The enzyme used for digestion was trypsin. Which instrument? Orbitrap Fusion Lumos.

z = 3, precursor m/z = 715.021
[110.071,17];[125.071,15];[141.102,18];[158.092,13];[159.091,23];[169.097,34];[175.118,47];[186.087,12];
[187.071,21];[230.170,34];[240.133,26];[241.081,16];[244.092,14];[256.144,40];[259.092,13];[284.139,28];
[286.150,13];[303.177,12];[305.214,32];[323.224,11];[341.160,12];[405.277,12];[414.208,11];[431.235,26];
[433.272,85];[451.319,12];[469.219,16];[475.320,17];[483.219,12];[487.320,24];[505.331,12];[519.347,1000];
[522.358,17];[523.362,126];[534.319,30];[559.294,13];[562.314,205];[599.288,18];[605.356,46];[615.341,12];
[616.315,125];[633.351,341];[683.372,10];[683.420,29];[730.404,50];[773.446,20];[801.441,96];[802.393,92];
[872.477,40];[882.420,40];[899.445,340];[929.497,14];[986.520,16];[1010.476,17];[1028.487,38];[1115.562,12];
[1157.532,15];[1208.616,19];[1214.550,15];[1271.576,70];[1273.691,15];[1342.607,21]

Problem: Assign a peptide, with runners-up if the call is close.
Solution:
  [+304.2071]-QEAPAAGGEEPWGQQQR, probability 99%

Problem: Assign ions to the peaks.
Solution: {"y_1": 175.118, "y_2": 303.177, "y_3": 431.235, "y_4": 559.294, "y_5": 616.315, "y_6": 802.393, "y_7": 899.445, "y_8": 1028.487, "y_9": 1157.532, "y_10": 1214.550, "y_11": 1271.576, "y_12": 1342.607, "b_1": 433.272, "b_2": 562.314, "b_3": 633.351, "b_4": 730.404, "b_5": 801.441, "b_6": 872.477, "b_7": 929.497, "b_8": 986.520, "b_9": 1115.562, "y_1-NH3": 158.092, "y_2-NH3": 286.150, "y_3-NH3": 414.208, "y_5-NH3": 599.288, "y_7-NH3": 882.420, "y_8-H2O": 1010.476, "b_3-H2O": 615.341, "a_1": 405.277, "a_2": 534.319, "a_3": 605.356, "a_5": 773.446, "internal AP-CO": 141.102, "internal AP": 169.097, "internal GQ": 186.087, "internal GE": 187.071, "internal APA": 240.133, "internal EE-H2O": 241.081, "internal GGE": 244.092, "internal PW-CO": 256.144, "internal EE": 259.092, "internal PW": 284.139, "internal PWG": 341.160, "internal PWGQ": 469.219, "internal PAAGGE": 483.219, "immonium W": 159.091, "intact tag": 305.214}

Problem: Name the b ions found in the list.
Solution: b1, b2, b3, b4, b5, b6, b7, b8 and b9.

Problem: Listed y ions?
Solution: y1, y2, y3, y4, y5, y6, y7, y8, y9, y10, y11 and y12.

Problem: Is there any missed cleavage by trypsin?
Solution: No missed sites.